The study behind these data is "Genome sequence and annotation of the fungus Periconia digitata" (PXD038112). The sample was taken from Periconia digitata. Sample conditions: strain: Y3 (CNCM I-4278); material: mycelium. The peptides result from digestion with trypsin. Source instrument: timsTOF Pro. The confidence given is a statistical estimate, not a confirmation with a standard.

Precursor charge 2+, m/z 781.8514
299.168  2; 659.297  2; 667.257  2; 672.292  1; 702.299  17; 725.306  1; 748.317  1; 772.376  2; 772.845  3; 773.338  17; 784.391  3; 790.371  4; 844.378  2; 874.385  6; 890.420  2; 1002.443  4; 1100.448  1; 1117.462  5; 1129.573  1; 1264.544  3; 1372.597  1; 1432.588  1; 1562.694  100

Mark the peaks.
702.30 y(6), 773.34 y(7) +A, 874.39 y(8) +T, 1002.44 y(9) +Q, 1117.46 y(10) +D, 1264.54 y(11) +F, 725.31 y(13) 2+ +NA, 299.17 b(3) +LNA, 790.37 b(7), 1100.45 y(10)-NH3, 659.30 y(12)-H2O 2+, 1432.59 y(13)-NH3, 672.29 b(6)-NH3, 844.38 b(8)-NH3, 772.85 precursor-H2O 2+, 1562.69 precursor

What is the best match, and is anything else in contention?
{"LNAFDQTAPEDADR": "firm, 99%"}

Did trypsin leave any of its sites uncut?
No.

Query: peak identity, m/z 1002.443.
mz=1002.443; ion=y(9); description=the last 9 residues (QTAPEDADR), charge 1+

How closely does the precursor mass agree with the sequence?
From the calculated m/z, 781.8577, an error of -8.1 ppm follows.

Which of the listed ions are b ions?
b3 and b7.